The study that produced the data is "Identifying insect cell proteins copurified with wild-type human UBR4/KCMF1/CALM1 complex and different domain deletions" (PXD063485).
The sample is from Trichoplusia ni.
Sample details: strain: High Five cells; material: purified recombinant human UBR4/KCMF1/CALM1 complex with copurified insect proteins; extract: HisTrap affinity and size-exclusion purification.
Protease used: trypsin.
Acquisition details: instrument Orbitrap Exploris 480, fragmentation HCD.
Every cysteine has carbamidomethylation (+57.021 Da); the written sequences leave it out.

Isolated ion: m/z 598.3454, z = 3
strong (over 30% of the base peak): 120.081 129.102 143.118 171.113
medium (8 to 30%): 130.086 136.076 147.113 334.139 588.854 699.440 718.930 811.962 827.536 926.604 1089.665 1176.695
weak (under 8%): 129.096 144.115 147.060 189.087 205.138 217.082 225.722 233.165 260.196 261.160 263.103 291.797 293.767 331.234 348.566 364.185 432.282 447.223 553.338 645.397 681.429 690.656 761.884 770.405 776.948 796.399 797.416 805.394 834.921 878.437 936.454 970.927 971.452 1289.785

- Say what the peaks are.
  imm. F: 120.08
y(1)-18: 129.10
y(1)-17: 130.09
imm. Y: 136.08
a(2): 143.12
y(1): 147.11
b(2): 171.11
internal-FI-28: 233.17
y(2): 260.20
internal-FI: 261.16
internal-DF: 263.10
y(3): 331.23
internal-ADF: 334.14
internal-ISY: 364.19
y(4): 432.28
internal-ADFI: 447.22
internal-PVATAL: 553.34
y(11)^2+: 588.85
y(12)^2+: 645.40
y(7)-18: 681.43
y(7): 699.44
y(13)^2+: 718.93
y(15)^2+: 811.96
y(8): 827.54
y(9): 926.60
y(10): 1089.67
y(11): 1176.70
y(12): 1289.79

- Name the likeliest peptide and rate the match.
  AVADFISYVKPVATALK - 0.99

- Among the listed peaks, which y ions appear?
  y1, y2, y3, y4, y7, y8, y9, y10, y11, y12, y13 and y15.

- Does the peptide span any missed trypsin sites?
  No missed sites.